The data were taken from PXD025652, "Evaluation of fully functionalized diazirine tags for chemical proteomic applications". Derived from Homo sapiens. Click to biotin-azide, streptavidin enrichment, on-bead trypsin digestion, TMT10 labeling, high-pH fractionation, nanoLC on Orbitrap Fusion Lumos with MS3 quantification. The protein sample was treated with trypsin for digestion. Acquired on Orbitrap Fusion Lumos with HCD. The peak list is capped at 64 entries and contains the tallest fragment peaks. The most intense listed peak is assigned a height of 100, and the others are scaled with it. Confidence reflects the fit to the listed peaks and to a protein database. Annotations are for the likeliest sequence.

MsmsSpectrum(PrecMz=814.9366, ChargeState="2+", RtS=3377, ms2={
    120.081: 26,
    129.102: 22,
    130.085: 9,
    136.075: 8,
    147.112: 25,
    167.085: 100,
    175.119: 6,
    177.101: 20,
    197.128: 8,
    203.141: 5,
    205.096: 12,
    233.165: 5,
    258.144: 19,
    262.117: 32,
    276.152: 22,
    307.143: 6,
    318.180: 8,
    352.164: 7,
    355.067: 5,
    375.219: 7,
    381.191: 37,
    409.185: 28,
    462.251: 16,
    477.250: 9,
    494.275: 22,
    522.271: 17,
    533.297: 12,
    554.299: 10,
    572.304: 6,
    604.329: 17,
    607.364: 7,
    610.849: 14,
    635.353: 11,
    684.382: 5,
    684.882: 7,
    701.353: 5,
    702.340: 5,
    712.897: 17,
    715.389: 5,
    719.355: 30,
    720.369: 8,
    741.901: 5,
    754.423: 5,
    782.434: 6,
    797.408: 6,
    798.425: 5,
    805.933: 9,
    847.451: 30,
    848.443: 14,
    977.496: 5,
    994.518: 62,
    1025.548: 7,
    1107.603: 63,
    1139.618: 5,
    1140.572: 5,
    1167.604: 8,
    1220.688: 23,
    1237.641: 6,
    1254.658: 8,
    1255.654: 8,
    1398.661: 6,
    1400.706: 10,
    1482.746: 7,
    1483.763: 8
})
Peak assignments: y1+ at 147.112, y2+ at 276.152, y3+ at 375.219, y4+ at 462.251, y5+ at 533.297, y6+ at 604.329, y7+ at 719.355, y8+ at 847.451, y9+ at 994.518, y10+ at 1107.603, y10++ at 554.299, y11+ at 1220.688, y11++ at 610.849, y12++ at 684.382, y13++ at 712.897, b2+ at 205.096, b3+ at 262.117, b4+ at 409.185, b5+ at 522.271, b6+ at 635.353, b7+ at 782.434, b9+ at 1025.548, b11+ at 1167.604, b12+ at 1254.658, b14+ at 1482.746, y1-H2O+ at 129.102, y1-NH3+ at 130.085, y2-H2O+ at 258.144, y7-H2O+ at 701.353, y7-NH3+ at 702.340, y9-NH3+ at 977.496, b12-NH3+ at 1237.641, a2+ at 177.101, a4+ at 381.191, a5+ at 494.275, a7+ at 754.423, a11+ at 1139.618, prec-H2O++ at 805.933, int GFI at 318.180, int FGF at 352.164, immonium F at 120.081, y12++ 13C at 684.882, b12+ 13C at 1255.654
Plausible peptides:
1) GFGFILFKDAASVEK - 99%
Modified residues: none | Elemental formula: C78H117N17O21 | Theoretical neutral mass: 1627.8610 Da | Precursor error: -1.4 ppm | Matched intensity: 75% | Bonds covered: 13 of 14 | Species: Homo sapiens | Precursor neutral mass: 1627.859 Da